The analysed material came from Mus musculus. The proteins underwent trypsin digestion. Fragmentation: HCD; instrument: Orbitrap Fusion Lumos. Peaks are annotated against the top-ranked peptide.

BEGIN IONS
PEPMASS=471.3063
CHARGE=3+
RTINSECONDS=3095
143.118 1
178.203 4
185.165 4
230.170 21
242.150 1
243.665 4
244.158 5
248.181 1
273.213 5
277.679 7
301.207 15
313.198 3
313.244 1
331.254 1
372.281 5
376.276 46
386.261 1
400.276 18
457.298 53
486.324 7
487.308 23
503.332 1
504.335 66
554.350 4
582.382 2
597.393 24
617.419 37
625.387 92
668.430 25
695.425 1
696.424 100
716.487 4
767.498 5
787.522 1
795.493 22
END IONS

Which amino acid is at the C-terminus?
Lysine, symbol K.

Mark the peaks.
* 376.276 = y1 +K[+229.1629]
* 504.335 = y2 +Q
* 617.419 = y3 +I
* 716.487 = y4 +V
* 787.522 = y5 +A
* 301.207 = b1 +[+229.1629]-A
* 400.276 = b2 +V
* 457.298 = b3 +G
* 554.350 = b4 +P
* 625.387 = b5 +A
* 696.424 = b6 +A
* 795.493 = b7 +V
* 486.324 = y2-H2O
* 487.308 = y2-NH3
* 244.158 = y2-NH3++
* 273.213 = a1
* 372.281 = a2
* 597.393 = a5
* 668.430 = a6
* 767.498 = a7
* 242.150 = internal IQ
* 230.170 = cleaved tag

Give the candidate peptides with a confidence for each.
[+229.1629]-AVGPAAVIQK[+229.1629]
Match confidence: confident, 99%
Close rivals: none in contention

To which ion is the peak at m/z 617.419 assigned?
m/z 617.419 is identified as y3, representing the last 3 residues (IQK), charge 1+.

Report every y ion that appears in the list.
y1, y2, y3, y4 and y5.

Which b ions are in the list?
b1, b2, b3, b4, b5, b6 and b7.

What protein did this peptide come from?
Probable imidazolonepropionase (Amdhd1, Q9DBA8), residues 52 to 61.